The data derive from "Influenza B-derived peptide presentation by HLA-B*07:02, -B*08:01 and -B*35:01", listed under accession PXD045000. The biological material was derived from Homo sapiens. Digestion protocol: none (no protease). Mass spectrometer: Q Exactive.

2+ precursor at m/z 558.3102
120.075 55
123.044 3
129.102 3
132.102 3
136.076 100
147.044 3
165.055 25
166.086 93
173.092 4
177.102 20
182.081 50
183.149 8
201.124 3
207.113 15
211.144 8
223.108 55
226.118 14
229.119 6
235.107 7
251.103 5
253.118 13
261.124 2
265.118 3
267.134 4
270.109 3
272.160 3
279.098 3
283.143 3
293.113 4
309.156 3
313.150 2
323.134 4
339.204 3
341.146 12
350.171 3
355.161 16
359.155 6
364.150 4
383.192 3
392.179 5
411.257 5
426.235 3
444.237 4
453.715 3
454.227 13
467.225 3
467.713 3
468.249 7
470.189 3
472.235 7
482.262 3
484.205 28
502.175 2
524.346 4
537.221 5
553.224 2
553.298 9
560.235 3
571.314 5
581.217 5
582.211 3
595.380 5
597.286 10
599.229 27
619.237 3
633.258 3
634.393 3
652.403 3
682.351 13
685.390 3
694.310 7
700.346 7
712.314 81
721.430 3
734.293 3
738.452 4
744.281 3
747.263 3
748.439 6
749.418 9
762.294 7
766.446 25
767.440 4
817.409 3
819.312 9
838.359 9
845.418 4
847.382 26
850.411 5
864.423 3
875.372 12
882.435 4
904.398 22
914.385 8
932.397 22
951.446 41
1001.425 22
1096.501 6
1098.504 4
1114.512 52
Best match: TPLVIAGNPAY
Confidence in the match: very strong, 99%
Modifications: none; Calculated mass: 1114.6023 Da; Precursor mass error: +3.2 ppm; Share of listed intensity explained: 20%; Protein: Interleukin-4 receptor subunit alpha (IL4R, P24394); Position in protein: 487-497; Organism: Homo sapiens; Precursor neutral mass: 1114.606 Da; Residues the ladder does not order: T1-V4
What each peak is:
136.076	immonium Y
182.081	y1
235.107	y2-18
253.118	y2
350.171	y3
411.257	b4
524.346	b5
595.380	b6
634.393	b7-18
652.403	b7
738.452	a8
748.439	b8-18
749.418	b8-17
766.446	b8